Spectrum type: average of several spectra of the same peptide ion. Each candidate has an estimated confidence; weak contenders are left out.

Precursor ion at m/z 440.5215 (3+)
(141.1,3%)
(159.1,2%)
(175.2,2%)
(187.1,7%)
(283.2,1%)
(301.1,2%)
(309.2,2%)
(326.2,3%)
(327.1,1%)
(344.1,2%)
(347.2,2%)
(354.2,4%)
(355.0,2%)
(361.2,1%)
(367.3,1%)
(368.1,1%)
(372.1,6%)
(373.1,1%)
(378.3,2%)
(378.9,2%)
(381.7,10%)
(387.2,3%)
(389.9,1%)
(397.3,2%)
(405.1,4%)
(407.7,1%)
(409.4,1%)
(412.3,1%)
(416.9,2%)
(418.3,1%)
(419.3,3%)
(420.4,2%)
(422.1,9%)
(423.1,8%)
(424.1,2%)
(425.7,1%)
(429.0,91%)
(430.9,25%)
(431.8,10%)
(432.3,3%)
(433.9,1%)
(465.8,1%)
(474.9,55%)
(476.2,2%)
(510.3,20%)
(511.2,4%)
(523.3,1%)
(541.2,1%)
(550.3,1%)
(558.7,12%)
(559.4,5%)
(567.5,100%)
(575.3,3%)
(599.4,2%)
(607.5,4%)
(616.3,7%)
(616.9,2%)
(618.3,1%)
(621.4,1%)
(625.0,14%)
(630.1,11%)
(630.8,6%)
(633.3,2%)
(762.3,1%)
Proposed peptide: ADNAGEYHDAEK
Certainty: 0.99
Runners-up: -
Organism: Schizosaccharomyces pombe
Annotated peaks: {"b2+": 187.1, "b4-H2O+": 354.2, "b4+": 372.1, "b4+ 13C": 373.1, "y6++": 381.7, "b5+": 429.0, "y8++": 474.9, "y9++": 510.3, "y10-NH3++ or y10-H2O++": 558.7, "y10++": 567.5, "y11++": 625.0}

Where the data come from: The sample was taken from Schizosaccharomyces pombe. Ion dissociation was performed by CID. Fragments were measured at unit resolution, so match them within 0.5 m/z.